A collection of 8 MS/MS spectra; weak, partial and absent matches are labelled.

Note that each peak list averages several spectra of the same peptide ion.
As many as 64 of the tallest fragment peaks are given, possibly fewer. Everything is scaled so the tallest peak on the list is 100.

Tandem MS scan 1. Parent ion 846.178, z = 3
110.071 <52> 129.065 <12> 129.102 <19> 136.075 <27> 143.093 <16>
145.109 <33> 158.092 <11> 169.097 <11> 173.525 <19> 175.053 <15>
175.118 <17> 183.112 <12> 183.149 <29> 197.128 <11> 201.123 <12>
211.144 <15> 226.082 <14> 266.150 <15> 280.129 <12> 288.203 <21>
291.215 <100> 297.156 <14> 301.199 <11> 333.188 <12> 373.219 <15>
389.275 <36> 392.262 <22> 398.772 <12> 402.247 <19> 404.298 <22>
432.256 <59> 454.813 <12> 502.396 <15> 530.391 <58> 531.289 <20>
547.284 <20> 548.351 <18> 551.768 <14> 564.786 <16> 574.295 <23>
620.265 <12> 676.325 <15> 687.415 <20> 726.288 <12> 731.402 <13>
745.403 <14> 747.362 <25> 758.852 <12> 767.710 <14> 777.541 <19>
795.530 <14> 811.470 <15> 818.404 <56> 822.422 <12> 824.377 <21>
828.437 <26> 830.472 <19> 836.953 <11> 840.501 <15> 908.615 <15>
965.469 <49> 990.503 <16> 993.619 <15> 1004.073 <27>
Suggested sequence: [+144.1021]-K[+144.1021]LPPALYGTNSLTDK[+144.1021]LTK[+144.1021] (probable, 90%)
Marked peaks: y1+ 291.215, y2+ 392.262, y4+ 777.541, y4++ 389.275, y6+ 993.619, y16++ 1004.073, b2+ 530.391, b5+ 795.530, b6+ 908.615, b6++ 454.813, a2+ 502.396, p-NH3+++ 840.501, internal PPA 266.150, immonium Y 136.075, whole tag 145.109

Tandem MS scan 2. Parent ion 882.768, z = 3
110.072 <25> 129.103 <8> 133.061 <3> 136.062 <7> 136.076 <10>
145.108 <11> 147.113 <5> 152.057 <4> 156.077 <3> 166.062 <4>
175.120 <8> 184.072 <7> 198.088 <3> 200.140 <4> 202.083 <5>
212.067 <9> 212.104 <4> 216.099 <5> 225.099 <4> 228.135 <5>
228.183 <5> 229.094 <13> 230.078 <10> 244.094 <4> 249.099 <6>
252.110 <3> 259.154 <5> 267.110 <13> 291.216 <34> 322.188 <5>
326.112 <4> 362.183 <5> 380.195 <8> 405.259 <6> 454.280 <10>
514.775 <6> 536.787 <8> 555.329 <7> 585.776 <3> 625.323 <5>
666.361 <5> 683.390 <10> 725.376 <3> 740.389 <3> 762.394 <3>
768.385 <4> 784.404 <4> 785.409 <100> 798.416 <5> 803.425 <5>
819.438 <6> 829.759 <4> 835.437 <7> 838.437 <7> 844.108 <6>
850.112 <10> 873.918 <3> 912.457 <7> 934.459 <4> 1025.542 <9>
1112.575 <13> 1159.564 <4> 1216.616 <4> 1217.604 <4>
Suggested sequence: [+144.1021]-K[+144.1021]TS[+79.9663]QNENINHSLNDQTYK[+144.1021] (favoured, 70%); else [+144.1021]-K[+144.1021]T[+79.9663]SQNENINHSLNDQTYK[+144.1021] (outside chance, 30%)
Marked peaks, taking the likeliest candidate: y1+ 291.216, y2+ 454.280, y3+ 555.329, y4+ 683.390, y5+ 798.416, y6+ 912.457, y7+ 1025.542, y8+ 1112.575, y9++ 625.323, b7++ 585.776, y4-NH3+ 666.361, b7-H3PO4++ 536.787, b11-H3PO4++ 762.394, p-H3PO4+++ 850.112, immonium H 110.072, immonium Y 136.076, whole tag 145.108

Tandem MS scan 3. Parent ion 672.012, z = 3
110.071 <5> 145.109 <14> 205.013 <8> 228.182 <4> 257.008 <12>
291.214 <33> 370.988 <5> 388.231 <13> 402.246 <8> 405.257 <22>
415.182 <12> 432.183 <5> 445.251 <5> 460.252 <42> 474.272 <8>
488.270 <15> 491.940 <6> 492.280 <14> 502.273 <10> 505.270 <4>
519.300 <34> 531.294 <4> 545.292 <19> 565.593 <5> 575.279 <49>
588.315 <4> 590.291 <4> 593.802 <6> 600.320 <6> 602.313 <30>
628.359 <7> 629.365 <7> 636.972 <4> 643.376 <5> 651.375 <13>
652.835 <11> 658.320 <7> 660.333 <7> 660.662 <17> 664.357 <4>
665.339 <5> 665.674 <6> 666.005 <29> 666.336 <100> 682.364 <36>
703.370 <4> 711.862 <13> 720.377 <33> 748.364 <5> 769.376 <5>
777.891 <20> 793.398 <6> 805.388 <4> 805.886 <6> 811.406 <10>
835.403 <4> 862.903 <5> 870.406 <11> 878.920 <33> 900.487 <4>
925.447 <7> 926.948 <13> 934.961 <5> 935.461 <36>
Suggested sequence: [+144.1021]-ISDDK[+144.1021]QNNEYNNK[+144.1021] (secure, 99%)
Marked peaks: y1+ 291.214, y2+ 405.257, y3+ 519.300, y4+ 682.364, y5+ 811.406, y6+ 925.447, y9++ 720.377, y10++ 777.891, y11++ 835.403, y12++ 878.920, b3+ 460.252, b4+ 575.279, b6++ 488.270, b7++ 545.292, b8++ 602.313, b10++ 748.364, b11++ 805.388, y2-NH3+ 388.231, y3-NH3+ 502.273, y4-H2O+ 664.357, y4-NH3+ 665.339, y5-H2O+ 793.398, y9-NH3++ 711.862, y10-NH3++ 769.376, y12-NH3++ 870.406, b8-NH3++ 593.802, b9-NH3++ 658.320, p-H2O+++ 666.005, p-NH3+++ 666.336, internal SDDK[+144.1021] 590.291, whole tag 145.109, b11++ iso1 805.886

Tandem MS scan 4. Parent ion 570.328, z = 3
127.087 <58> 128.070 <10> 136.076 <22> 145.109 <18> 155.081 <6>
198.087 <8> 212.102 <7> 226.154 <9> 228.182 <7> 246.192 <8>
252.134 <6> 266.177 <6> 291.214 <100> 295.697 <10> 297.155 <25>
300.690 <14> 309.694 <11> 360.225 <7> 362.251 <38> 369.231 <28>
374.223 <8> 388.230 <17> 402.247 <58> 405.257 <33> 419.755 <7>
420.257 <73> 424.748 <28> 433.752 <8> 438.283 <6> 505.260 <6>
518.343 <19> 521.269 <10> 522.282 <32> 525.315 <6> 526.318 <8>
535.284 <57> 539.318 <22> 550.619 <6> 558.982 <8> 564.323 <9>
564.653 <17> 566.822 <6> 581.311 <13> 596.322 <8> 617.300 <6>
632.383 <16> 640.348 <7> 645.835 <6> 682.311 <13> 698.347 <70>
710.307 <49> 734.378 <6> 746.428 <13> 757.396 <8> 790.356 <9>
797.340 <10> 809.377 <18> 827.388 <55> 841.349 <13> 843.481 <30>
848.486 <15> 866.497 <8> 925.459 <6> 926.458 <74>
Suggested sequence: [+144.1021]-K[+144.1021]NSFTPNNLNK[+144.1021] (secure, 99%)
Marked peaks: y1+ 291.214, y2+ 405.257, y3+ 518.343, y4+ 632.383, y5+ 746.428, y6+ 843.481, b2++ 266.177, b3++ 309.694, b5+ 866.497, b5++ 433.752, b8++ 596.322, y2-NH3+ 388.230, y9-NH3++ 581.311, b3-H2O++ 300.690, b4-H2O++ 374.223, b5-H2O+ 848.486, b5-H2O++ 424.748, p-H2O+++ 564.323, p-NH3+++ 564.653, whole tag 145.109

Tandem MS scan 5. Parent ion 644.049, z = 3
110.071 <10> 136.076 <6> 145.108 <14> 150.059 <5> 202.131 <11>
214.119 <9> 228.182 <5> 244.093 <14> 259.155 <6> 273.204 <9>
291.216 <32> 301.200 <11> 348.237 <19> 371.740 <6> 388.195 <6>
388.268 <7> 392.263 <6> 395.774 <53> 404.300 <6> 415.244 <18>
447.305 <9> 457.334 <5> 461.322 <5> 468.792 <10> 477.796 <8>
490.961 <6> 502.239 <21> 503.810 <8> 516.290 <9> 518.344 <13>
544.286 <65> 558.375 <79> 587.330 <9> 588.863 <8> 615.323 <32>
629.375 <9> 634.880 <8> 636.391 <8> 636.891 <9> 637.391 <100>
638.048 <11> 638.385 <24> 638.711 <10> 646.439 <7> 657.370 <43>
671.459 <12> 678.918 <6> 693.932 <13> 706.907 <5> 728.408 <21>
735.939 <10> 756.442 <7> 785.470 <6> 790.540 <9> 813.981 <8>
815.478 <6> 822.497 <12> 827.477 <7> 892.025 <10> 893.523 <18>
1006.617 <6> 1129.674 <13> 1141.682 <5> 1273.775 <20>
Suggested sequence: [+144.1021]-GVNEIPGLTDK[+144.1021]AVGK[+144.1021] (secure, 99%)
Marked peaks: y1+ 291.216, y2+ 348.237, y3+ 447.305, y4+ 518.344, y5+ 790.540, y5++ 395.774, y7+ 1006.617, y7++ 503.810, y9++ 588.863, y10+ 1273.775, y10++ 637.391, y11++ 693.932, y13++ 815.478, b1+ 202.131, b2+ 301.200, b3+ 415.244, b4+ 544.286, b5+ 657.370, b11++ 706.907, a2+ 273.204, a4+ 516.290, a5+ 629.375, p-H2O+++ 638.048, internal VN 214.119, internal NE 244.093, internal PGLTDK[+144.1021] 756.442, whole tag 145.108, p-H2O+++ iso1 638.385, p-H2O+++ iso2 638.711

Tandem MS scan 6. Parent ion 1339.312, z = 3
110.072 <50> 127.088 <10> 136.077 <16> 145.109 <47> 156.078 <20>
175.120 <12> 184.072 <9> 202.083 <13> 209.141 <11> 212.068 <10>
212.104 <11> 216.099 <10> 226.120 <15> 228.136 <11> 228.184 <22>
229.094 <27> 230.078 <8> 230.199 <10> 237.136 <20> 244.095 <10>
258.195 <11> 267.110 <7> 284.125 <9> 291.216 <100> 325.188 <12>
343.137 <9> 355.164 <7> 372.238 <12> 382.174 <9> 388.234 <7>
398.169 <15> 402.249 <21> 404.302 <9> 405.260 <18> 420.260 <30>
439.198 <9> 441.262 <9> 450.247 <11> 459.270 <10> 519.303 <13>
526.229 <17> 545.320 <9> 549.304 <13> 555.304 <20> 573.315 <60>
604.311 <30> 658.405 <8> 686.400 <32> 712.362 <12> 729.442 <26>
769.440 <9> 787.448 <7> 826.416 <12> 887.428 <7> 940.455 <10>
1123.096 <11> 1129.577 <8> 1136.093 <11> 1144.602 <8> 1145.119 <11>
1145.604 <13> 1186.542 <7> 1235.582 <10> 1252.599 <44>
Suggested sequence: [+144.1021]-INSNITNNNVINSSNQDNDVHVNVPSQNNYEEK[+144.1021] (probable, 90%)
Marked peaks: y1+ 291.216, y2+ 420.260, y3+ 549.304, y4+ 712.362, y5+ 826.416, y6+ 940.455, y9+ 1252.599, b1+ 258.195, b2+ 372.238, b3+ 459.270, b4+ 573.315, b5+ 686.400, b6+ 787.448, b9+ 1129.577, y2-H2O+ 402.249, y9-NH3+ 1235.582, b3-H2O+ 441.262, b4-H2O+ 555.304, b6-H2O+ 769.440, a1+ 230.199, a4+ 545.320, a5+ 658.405, internal NS-H2O 184.072, internal NS 202.083, internal VH-CO 209.141, internal TN 216.099, internal NI 228.136, internal NN 229.094, internal DN 230.078, internal VH 237.136, internal QD 244.095, internal NNN 343.137, internal VHVN 450.247, immonium H 110.072, immonium Y 136.077, whole tag 145.109

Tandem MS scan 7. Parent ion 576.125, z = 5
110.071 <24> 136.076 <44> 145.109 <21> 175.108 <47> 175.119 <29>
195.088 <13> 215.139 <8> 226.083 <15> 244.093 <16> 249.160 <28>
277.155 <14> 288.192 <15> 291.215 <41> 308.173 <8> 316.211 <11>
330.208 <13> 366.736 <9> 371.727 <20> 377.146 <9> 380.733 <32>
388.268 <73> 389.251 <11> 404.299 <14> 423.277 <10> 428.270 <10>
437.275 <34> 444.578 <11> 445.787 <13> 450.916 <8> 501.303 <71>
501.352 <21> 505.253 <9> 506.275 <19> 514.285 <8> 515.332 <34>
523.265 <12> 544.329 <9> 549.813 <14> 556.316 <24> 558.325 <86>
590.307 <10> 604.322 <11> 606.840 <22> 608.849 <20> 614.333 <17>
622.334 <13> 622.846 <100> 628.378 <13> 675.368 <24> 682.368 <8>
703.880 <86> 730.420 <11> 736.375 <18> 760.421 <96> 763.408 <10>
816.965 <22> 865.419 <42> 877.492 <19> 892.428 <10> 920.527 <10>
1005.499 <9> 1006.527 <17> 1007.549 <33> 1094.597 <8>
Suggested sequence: [+144.1021]-K[+144.1021]NQTLQNEILGHTPRVEDVLQR (secure, 99%)
Marked peaks: y1+ 175.119, y4+ 515.332, y9++ 556.316, y10++ 606.840, y11++ 675.368, y12++ 703.880, y13++ 760.421, y14++ 816.965, b3++ 330.208, b4++ 380.733, b5++ 437.275, b6++ 501.303, b7++ 558.325, b8++ 622.846, y9-NH3+ 1094.597, b4-H2O++ 371.727, b5-H2O++ 428.270, b7-NH3++ 549.813, b8-NH3++ 614.333, internal GH 195.088, internal TL 215.139, internal NE-H2O 226.083, internal NE 244.093, internal LGH 308.173, immonium H 110.071, whole tag 145.109

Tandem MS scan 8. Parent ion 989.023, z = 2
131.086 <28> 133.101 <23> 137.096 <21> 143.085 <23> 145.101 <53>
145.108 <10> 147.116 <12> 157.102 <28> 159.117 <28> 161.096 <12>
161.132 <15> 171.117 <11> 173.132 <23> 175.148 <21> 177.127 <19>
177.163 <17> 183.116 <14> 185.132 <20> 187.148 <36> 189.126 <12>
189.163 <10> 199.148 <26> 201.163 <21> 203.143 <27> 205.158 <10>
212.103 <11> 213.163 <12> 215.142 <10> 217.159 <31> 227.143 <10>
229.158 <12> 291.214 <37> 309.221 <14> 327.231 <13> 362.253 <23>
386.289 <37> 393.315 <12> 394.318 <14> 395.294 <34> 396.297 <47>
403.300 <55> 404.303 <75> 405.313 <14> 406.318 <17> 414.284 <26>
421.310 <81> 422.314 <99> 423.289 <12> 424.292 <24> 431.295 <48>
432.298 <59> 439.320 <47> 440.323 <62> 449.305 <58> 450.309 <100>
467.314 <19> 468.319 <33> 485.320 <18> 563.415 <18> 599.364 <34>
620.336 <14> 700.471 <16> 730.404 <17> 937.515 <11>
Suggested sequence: [+144.1021]-LGVANMYFGFLEEAK[+144.1021] (probable, 90%)
Marked peaks: y1+ 291.214, y2+ 362.253, y4+ 620.336, y7+ 937.515, b3+ 414.284, b4+ 485.320, b5+ 599.364, b6+ 730.404, b4-H2O+ 467.314, a3+ 386.289, whole tag 145.108

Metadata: Organism(s): Plasmodium falciparum. Acquired with HCD fragmentation.